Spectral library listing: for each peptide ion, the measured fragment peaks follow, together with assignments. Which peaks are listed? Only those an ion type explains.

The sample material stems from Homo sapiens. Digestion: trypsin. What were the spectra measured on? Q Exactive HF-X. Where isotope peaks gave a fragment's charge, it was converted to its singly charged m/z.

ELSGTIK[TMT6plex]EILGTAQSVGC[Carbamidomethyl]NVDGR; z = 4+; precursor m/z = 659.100
101.071 0.21 <immonium Q>
102.055 0.13 <a1>
133.043 0.15 <immonium C(cam)>
158.093 0.11 <y1-NH3>
175.120 0.23 <y1>
215.140 0.60 <a2>
225.124 0.10 <b2-H2O>
230.171 1.00 <intact tag>
232.141 0.80 <y2>
243.135 0.18 <b2>
312.157 0.09 <b3-H2O>
347.169 0.20 <y3>
446.237 0.10 <y4>
470.226 0.09 <b5-H2O>
560.281 0.19 <y5>
572.399 0.08 <TIK[TMT6plex] internal>
600.394 0.18 <IK[TMT6plex]E internal>
720.312 0.13 <y6>
777.334 0.90 <y7>
876.402 0.12 <y8>
940.570 0.12 <b7-H2O>
958.580 0.15 <b7>
963.435 0.20 <y9>
1069.613 0.19 <b8-H2O>
1182.698 0.09 <b9-H2O>
Est. probability: 98%